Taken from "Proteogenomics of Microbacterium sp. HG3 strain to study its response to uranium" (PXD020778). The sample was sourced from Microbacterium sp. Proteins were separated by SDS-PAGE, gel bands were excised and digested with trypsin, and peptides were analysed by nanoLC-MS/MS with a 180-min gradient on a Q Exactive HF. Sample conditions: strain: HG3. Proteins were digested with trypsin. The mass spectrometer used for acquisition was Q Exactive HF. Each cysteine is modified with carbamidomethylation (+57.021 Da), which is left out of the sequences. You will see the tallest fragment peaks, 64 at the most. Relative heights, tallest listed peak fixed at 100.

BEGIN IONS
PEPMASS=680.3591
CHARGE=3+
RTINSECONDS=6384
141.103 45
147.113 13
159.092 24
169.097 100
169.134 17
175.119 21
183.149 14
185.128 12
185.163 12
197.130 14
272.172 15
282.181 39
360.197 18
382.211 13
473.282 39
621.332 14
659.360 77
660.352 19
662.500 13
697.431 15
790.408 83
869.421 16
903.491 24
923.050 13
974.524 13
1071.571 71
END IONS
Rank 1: MGLPVGQEGVPAIMWLNAR
Estimated probability: 0.99
Theoretical neutral mass: 2038.0492 Da; Matched intensity: 83%; Backbone bonds with an ion: 9 of 18; Measured neutral mass: 2038.055 Da; Residues the ladder does not order: M1-G9, N17-A18
Fragment matches:
  141.103 internal PA-CO
  159.092 imm. W
  169.097 internal PA
  169.134 internal PV-CO
  175.119 y1
  185.128 internal AI
  197.130 internal PV
  282.181 internal PAI
  360.197 y3
  382.211 internal PVGQ
  473.282 y4
  659.360 y5
  790.408 y6
  869.421 b9
  903.491 y7
  974.524 y8
  1071.571 y9